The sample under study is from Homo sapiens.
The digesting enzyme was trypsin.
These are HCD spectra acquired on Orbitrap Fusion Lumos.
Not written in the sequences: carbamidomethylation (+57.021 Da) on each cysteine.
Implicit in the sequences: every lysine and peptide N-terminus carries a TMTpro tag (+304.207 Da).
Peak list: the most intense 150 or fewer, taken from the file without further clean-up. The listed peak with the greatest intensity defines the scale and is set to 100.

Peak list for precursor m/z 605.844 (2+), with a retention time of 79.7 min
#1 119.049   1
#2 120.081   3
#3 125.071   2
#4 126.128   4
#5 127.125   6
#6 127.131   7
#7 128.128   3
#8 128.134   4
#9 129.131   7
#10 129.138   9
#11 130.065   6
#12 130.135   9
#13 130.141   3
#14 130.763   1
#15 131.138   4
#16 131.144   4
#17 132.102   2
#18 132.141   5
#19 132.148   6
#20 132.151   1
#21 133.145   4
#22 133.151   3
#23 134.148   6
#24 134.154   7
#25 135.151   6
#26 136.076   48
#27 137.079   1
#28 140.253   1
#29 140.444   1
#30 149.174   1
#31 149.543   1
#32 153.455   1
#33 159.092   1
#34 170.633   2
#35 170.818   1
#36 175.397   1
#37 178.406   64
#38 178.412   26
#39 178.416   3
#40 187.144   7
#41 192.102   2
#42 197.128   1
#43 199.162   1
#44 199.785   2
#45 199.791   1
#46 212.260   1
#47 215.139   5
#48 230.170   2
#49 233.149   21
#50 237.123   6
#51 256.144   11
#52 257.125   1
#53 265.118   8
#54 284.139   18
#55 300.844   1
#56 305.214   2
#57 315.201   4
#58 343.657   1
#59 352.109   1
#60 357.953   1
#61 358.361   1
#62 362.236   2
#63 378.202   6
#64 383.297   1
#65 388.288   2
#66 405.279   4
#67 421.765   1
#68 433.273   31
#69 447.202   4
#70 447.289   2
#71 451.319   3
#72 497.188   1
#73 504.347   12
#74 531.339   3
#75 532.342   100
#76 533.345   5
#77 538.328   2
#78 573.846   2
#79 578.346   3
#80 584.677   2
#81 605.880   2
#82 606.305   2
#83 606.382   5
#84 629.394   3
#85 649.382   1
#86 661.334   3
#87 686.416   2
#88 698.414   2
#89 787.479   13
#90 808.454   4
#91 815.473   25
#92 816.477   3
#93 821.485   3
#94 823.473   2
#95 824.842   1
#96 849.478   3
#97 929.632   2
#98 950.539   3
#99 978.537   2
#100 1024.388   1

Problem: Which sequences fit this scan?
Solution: GAVPWYTI
Reliability: 98%

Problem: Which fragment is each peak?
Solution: 532.342 (b3) | 136.076 (immonium Y) | 433.273 (b2) | 815.473 (b5) | 233.149 (y2) | 284.139 (int PW) | 787.479 (a5) | 504.347 (a3) | 256.144 (int PW-CO) | 129.138 (reporter) | 130.135 (reporter) | 265.118 (int YT) | 129.131 (reporter) | 127.131 (reporter) | 134.154 (reporter) | 237.123 (int YT-CO) | 134.148 (reporter) | 132.148 (reporter) | 135.151 (reporter) | 127.125 (reporter) | 378.202 (y3-H2O) | 533.345 (b3 iso1) | 215.139 (y2-H2O) | 132.141 (reporter) | 447.202 (int PWY) | 405.279 (a2) | 128.134 (reporter) | 133.145 (reporter) | 131.144 (reporter) | 131.138 (reporter) | 126.128 (reporter) | 629.394 (b4) | 130.141 (reporter) | 950.539 (a6) | 816.477 (b5 iso1) | 128.128 (reporter) | 661.334 (y5-H2O) | 133.151 (reporter) | 362.236 (b1) | 305.214 (intact tag) | 978.537 (b6) | 137.079 (immonium Y iso1) | 197.128 (int VP) | 159.092 (immonium W) | 132.151 (reporter)

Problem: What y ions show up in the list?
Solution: y2.

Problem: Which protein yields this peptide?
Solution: Acid ceramidase (ASAH1, Q13510), residues 45 to 52.